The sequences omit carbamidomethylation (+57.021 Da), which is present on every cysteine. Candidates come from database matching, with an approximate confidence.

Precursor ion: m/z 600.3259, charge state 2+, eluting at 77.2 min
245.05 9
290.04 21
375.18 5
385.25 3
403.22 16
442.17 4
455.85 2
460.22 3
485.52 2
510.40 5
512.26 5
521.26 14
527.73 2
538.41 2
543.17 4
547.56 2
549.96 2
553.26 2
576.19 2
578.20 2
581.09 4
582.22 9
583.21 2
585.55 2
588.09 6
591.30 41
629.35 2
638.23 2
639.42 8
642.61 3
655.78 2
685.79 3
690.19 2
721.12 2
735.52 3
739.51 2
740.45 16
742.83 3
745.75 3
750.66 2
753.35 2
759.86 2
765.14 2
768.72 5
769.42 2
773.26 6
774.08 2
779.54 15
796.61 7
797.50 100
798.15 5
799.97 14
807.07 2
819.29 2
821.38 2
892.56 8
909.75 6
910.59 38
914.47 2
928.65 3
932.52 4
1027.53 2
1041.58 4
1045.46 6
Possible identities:
1) TGMLGTEEIIK(+8.01) | 99%
Formula: C45[13C]6H90N10[15N]2O18S; Monoisotopic mass: 1198.6359 Da; Precursor error: +1.1 ppm; Bonds covered: 8 of 10; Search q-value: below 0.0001; Protein match: pyridoxal kinase (thiD, A0A0H3K777); Organism: Staphylococcus aureus; Neutral mass: 1198.637 Da
Fragment annotation:
245.05 9 ?
290.04 21 b3
375.18 5 a4
385.25 3 b4-18
403.22 16 b4
442.17 4 b5-18
455.85 2 ?
460.22 3 b5
485.52 2 ?
510.40 5 y4
512.26 5 ?
521.26 14 y9(2+)
527.73 2 ?
538.41 2 ?
543.17 4 ?
547.56 2 ?
549.96 2 ?
553.26 2 ?
576.19 2 ?
578.20 2 ?
581.09 4 ?
582.22 9 ?
583.21 2 ?
585.55 2 ?
588.09 6 ?
591.30 41 precursor-18(2+)
629.35 2 ?
638.23 2 ?
639.42 8 y5
642.61 3 ?
655.78 2 ?
685.79 3 ?
690.19 2 ?
721.12 2 ?
735.52 3 ?
739.51 2 ?
740.45 16 y6
742.83 3 ?
745.75 3 ?
750.66 2 ?
753.35 2 ?
759.86 2 ?
765.14 2 ?
768.72 5 ?
769.42 2 ?
773.26 6 ?
774.08 2 ?
779.54 15 y7-18
796.61 7 ?
797.50 100 y7
798.15 5 ?
799.97 14 ?
807.07 2 ?
819.29 2 ?
821.38 2 ?
892.56 8 y8-18
909.75 6 ?
910.59 38 y8
914.47 2 b9-18
928.65 3 ?
932.52 4 b9
1027.53 2 b10-18
1041.58 4 y9
1045.46 6 b10

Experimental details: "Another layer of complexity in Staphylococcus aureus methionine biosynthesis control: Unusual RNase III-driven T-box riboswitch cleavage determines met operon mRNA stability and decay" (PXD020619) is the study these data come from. The sample was taken from Staphylococcus aureus subsp. aureus str. Newman. enzyme=trypsin. Spectra were acquired by CID fragmentation. MS2 resolution: low (0.5 m/z tolerance).